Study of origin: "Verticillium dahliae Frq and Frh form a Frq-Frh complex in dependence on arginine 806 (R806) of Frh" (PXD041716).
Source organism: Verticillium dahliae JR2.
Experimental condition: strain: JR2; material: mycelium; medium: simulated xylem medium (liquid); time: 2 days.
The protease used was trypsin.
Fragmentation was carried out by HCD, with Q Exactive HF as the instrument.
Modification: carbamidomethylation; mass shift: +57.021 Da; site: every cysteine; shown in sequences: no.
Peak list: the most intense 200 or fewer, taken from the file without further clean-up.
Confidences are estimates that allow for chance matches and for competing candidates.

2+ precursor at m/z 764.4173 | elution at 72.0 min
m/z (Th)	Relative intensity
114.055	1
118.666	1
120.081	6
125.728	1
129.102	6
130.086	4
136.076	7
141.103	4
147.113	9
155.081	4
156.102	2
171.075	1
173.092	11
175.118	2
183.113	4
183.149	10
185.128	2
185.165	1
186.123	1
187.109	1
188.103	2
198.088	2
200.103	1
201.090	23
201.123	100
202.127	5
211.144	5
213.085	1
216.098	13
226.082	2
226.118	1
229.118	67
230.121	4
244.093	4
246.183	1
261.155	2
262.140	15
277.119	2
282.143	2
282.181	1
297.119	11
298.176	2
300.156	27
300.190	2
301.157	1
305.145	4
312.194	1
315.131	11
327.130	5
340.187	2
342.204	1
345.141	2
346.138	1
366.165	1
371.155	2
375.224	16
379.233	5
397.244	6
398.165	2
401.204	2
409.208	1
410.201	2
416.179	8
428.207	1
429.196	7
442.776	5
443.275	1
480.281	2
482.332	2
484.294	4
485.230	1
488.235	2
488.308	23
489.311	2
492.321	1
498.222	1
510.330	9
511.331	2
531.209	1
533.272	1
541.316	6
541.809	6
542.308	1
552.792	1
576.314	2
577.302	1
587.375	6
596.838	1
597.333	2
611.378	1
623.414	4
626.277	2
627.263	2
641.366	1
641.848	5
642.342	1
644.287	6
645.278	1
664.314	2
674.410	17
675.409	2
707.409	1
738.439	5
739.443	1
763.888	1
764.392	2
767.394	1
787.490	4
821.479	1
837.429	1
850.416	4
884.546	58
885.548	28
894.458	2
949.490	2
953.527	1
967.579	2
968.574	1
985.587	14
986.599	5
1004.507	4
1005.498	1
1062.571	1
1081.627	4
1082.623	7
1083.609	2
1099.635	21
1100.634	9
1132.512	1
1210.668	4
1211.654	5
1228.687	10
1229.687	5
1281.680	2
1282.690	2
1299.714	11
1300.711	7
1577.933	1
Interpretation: DIAENTPISVILDK (0.99)
Modified residues: none | Molecular formula: C67H114N16O24 | Theoretical neutral mass: 1526.8192 Da | Mass error: +0.6 ppm | Bond coverage: 12 of 13 | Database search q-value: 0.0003 | Protein: Alanine--tRNA ligase (ALA1, A0A2J8DPF8) | Location: 517-530 | Taxon: Verticillium dahliae
Assigned peaks:
129.10 y(1)-H2O
130.09 y(1)-NH3
147.11 y(1)
183.15 internal PI-CO
185.13 internal IA
187.11 internal SV
188.10 internal NT-CO
198.09 internal NT-H2O
201.12 a(2)
202.13 a(2) M+1
211.14 internal PI
216.10 internal NT
226.08 internal EN-H2O
229.12 b(2)
230.12 b(2) M+1
244.09 internal EN
262.14 y(2)
282.14 b(3)-H2O
282.18 internal ISV-H2O
297.12 internal AEN-H2O
298.18 internal PIS
300.16 b(3)
300.19 internal ISV
301.16 b(3) M+1
312.19 internal TPI
315.13 internal AEN
327.13 internal ENT-H2O
342.20 internal ILD
345.14 internal ENT
375.22 y(3)
397.24 internal PISV
401.20 a(4)
416.18 internal AENT
429.20 b(4)
442.78 y(8)²⁺
443.28 y(8)²⁺ M+1
484.29 y(9)-H2O²⁺
488.31 y(4)
489.31 y(4) M+1
510.33 internal PISVI
511.33 internal PISVI M+1
541.32 y(10)-H2O²⁺
541.81 y(10)-NH3²⁺
542.31 y(10)-NH3²⁺ M+1
587.38 y(5)
623.41 internal PISVIL
626.28 b(6)-H2O
627.26 b(6)-NH3
641.85 y(12)-NH3²⁺
644.29 b(6)
674.41 y(6)
675.41 y(6) M+1
787.49 y(7)
884.55 y(8)
885.55 y(8) M+1
967.58 y(9)-H2O
985.59 y(9)
986.60 y(9) M+1
1081.63 y(10)-H2O
1099.64 y(10)
1100.63 y(10) M+1
1210.67 y(11)-H2O
1211.65 y(11)-NH3
1228.69 y(11)
1229.69 y(11) M+1
1282.69 y(12)-NH3
1299.71 y(12)
1300.71 y(12) M+1